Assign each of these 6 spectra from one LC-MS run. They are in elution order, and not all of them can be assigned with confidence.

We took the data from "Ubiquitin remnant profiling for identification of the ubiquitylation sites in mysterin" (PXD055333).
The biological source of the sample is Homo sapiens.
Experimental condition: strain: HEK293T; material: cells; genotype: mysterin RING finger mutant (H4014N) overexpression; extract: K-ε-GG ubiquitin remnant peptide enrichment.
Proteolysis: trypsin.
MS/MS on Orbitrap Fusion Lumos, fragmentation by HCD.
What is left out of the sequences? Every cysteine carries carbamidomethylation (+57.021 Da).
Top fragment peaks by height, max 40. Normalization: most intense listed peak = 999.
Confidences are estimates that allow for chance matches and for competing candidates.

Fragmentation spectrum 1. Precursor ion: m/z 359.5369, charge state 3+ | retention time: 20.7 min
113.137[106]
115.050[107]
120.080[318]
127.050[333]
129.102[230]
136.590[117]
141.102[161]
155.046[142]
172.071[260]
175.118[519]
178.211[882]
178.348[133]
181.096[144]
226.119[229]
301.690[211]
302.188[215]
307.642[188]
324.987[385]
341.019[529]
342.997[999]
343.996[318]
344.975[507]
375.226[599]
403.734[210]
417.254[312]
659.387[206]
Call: GNVFK[GG]NKR
Confidence: likely
Other contenders: GNVFKNK[GG]R, long shot
The fragments leave the site open.
Protein: Large ribosomal subunit protein eL19 (RPL19, P84098)
Species: Homo sapiens
What each peak is, taking the likeliest candidate: y1 at 175.118 | y3 at 417.254 | y4 at 659.387 | y5^2+ at 403.734 | b2 at 172.071 | b2-NH3 at 155.046 | F immonium at 120.080

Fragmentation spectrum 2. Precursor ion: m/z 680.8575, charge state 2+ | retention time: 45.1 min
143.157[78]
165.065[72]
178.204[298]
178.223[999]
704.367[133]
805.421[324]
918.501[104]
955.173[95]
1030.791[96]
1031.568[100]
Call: EAELLTSAEK[GG]R
Confidence: very likely
Other contenders: none close
Mass error: +0.8 ppm
Bond coverage: 4 of 10
Protein: Mitotic checkpoint serine/threonine-protein kinase BUB1 beta (BUB1B, O60566)
Species: Homo sapiens
Order not fixed by the main ion series: E1-E3, S7-R11
What each peak is: y5 at 704.367 | y6 at 805.421 | y7 at 918.501 | y8 at 1031.568

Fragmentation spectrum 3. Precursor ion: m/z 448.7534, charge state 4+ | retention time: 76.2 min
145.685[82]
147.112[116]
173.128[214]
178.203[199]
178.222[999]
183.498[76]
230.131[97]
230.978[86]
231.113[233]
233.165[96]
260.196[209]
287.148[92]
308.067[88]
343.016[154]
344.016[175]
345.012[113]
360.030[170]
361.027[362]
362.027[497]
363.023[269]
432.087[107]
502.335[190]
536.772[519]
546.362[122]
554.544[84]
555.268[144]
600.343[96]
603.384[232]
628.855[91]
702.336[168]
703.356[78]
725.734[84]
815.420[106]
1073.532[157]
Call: QFLFRPWDVTK[GG]LK
Confidence: very likely
Other contenders: none close
Mass error: +0.7 ppm
Bond coverage: 5 of 12
Protein: Ubiquitin-like modifier-activating enzyme 1 (UBA1, P22314)
Species: Homo sapiens
Order not fixed by the main ion series: Q1-F4, R5-V9
What each peak is: y1 at 147.112 | y2 at 260.196 | y3 at 502.335 | y4 at 603.384 | y9^2+ at 628.855 | b8-NH3 at 1073.532 | b8-H2O^2+ at 536.772 | internal RPWD at 555.268

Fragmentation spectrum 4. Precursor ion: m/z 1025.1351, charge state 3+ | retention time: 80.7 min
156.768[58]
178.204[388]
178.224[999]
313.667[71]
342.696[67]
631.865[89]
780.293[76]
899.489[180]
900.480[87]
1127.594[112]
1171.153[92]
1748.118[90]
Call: M[Oxidation]GIGLGSENAAGPCNWDEADIGPWAK[GG]AR
Confidence: toss-up
Other contenders: none close
What each peak is: y7 at 899.489 | y9 at 1127.594

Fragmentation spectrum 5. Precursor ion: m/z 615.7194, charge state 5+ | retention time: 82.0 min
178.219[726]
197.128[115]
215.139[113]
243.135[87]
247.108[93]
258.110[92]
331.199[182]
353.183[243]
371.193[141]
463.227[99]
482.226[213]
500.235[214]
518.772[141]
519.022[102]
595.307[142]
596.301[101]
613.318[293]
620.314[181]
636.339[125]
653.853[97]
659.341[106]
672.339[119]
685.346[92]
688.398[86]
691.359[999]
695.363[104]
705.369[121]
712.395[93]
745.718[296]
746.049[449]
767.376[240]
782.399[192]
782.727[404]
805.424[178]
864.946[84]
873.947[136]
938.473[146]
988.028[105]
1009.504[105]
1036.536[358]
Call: ELQELVQYPVEHPDKFLK[GG]FGMTPSK
Confidence: likely
Other contenders: ELQELVQYPVEHPDK[GG]FLKFGMTPSK, long shot
The fragments leave the site open.
Protein: Transitional endoplasmic reticulum ATPase (VCP, P55072)
Species: Homo sapiens
What each peak is, taking the likeliest candidate: y3 at 331.199 | y6 at 620.314 | y7 at 767.376 | y8 at 1009.504 | y13^2+ at 805.424 | y14^2+ at 873.947 | y15^2+ at 938.473 | y17^2+ at 1036.536 | y17^3+ at 691.359 | y18^3+ at 745.718 | b2 at 243.135 | b3 at 371.193 | b4 at 500.235 | b5 at 613.318 | b6 at 712.395 | y14-H2O^2+ at 864.946 | b3-H2O at 353.183 | b4-H2O at 482.226 | b5-H2O at 595.307 | b5-NH3 at 596.301 | b6-NH3 at 695.363 | a2 at 215.139 | internal PV at 197.128 | internal QE at 258.110 | internal PVEH at 463.227 | y18^3+ 13C at 746.049

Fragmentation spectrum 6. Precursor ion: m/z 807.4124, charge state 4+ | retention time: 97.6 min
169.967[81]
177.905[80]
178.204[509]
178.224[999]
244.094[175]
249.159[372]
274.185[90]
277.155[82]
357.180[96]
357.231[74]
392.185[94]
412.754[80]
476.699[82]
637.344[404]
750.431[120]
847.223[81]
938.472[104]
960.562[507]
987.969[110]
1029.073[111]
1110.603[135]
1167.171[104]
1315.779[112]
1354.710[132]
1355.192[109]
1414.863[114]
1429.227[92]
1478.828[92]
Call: YLDQMEDLYEDFHIVK[GG]LPLLPHEVR
Confidence: very likely
Other contenders: none close
Mass error: +1.1 ppm
Bond coverage: 8 of 24
Protein: ATPase GET3 (GET3, O43681)
Species: Homo sapiens
Order not fixed by the main ion series: Y1-L2, Q4-I14, K16-L17, P18-L19, P21-E23, V24-R25
What each peak is: y2 at 274.185 | y5 at 637.344 | y6 at 750.431 | y8 at 960.562 | y10 at 1315.779 | y11 at 1414.863 | b2 at 277.155 | b3 at 392.185 | a2 at 249.159 | internal LDQ at 357.180